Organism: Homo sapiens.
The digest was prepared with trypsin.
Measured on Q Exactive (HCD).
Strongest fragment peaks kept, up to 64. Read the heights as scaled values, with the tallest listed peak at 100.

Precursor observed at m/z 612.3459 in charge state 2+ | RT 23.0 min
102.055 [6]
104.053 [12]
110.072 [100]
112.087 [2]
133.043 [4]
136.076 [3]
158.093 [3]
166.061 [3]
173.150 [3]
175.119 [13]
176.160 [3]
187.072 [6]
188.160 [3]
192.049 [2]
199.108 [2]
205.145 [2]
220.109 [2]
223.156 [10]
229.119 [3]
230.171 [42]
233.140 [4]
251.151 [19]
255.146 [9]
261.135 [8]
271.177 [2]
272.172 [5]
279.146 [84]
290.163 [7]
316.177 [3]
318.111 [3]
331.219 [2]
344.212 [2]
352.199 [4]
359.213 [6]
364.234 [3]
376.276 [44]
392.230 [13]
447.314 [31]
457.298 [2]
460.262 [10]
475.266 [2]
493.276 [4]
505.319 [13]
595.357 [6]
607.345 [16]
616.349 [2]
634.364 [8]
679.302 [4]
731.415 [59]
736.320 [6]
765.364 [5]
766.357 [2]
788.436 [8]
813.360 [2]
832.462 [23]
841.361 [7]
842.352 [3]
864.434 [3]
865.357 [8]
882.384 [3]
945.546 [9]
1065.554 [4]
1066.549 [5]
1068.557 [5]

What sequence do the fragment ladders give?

The precursor m/z of 612.3459 at charge 2+ translates to a neutral mass of 1222.677 Da.

Reading the y ions from the C-terminus, with water plus a proton (19.018) as the start:
y1 376.276: +357.258 = K(+229.16)
y2 505.319: +129.043 = E
y3 634.364: +129.045 = E
y4 731.415: +97.051 = P
y5 832.462: +101.047 = T
y6 945.546: +113.084 = L/I
From the last y ion to the intact peptide (MH+): 278.14 = a gap, left open

b ions, from the N-terminus, starting at a proton (1.007):
b(n) 279.146: +278.139 = a gap, left open
b(n) 392.230: +113.084 = L/I
b(n) 493.276: +101.046 = T

Result: [gap 278.139]LTPEEK(tmt), incomplete where a mass is shown. Read L as L or I.

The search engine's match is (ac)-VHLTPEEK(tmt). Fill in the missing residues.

The gap of 278.139 is (ac)-VH, calculated 278.138.
The whole peptide comes to 1222.676 Da, against 1222.677 measured.

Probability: 99%
Marked peaks:
| m/z | ion |
|---|---|
| 102.055 | immonium E |
| 110.072 | immonium H |
| 199.108 | internal-TP |
| 230.171 | tag ion |
| 251.151 | a_2 |
| 261.135 | b_2-H2O |
| 279.146 | b_2 |
| 352.199 | internal-HLT |
| 364.234 | a_3 |
| 376.276 | y_1 |
| 392.230 | b_3 |
| 475.266 | b_4-H2O |
| 493.276 | b_4 |
| 505.319 | y_2 |
| 616.349 | y_3-H2O |
| 634.364 | y_3 |
| 731.415 | y_4 |
| 832.462 | y_5 |
| 945.546 | y_6 |